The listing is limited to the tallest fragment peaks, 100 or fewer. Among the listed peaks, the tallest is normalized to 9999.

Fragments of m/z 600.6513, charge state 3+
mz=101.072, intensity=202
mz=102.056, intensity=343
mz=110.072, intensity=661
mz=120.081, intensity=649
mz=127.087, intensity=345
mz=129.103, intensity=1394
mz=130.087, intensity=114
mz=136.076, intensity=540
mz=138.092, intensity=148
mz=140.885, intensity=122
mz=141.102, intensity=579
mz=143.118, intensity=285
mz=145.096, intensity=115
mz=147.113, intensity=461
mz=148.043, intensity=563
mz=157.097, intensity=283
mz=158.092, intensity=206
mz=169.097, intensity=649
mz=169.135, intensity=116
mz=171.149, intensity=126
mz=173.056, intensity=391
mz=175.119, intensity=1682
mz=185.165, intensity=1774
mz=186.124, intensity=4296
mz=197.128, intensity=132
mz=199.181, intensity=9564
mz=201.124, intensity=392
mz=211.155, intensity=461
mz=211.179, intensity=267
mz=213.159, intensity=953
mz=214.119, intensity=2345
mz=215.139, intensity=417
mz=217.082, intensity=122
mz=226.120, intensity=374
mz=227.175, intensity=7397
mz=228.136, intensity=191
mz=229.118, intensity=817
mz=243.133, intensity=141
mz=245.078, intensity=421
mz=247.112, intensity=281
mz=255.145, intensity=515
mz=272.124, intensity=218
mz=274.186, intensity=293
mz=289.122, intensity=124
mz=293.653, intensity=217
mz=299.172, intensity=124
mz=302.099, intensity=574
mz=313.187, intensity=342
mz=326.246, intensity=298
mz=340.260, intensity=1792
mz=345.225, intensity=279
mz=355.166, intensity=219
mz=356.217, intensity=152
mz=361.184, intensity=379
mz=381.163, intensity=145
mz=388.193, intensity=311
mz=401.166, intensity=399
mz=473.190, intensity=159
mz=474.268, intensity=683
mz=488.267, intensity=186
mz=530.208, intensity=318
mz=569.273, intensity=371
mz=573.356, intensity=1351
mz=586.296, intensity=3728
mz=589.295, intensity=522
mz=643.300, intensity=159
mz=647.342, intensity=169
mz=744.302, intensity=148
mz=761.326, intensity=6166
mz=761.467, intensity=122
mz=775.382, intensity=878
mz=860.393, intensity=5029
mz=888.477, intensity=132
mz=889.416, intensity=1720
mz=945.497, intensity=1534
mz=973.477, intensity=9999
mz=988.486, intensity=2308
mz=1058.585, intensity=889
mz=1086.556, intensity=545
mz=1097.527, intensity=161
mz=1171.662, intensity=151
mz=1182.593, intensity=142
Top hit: no peptide assigned
Measured neutral mass: 1798.932 Da

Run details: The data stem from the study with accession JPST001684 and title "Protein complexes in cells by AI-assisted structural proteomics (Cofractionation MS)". This one is from Bacillus subtilis subsp. subtilis str. 168. The protein sample was treated with trypsin for digestion. Run on Q Exactive.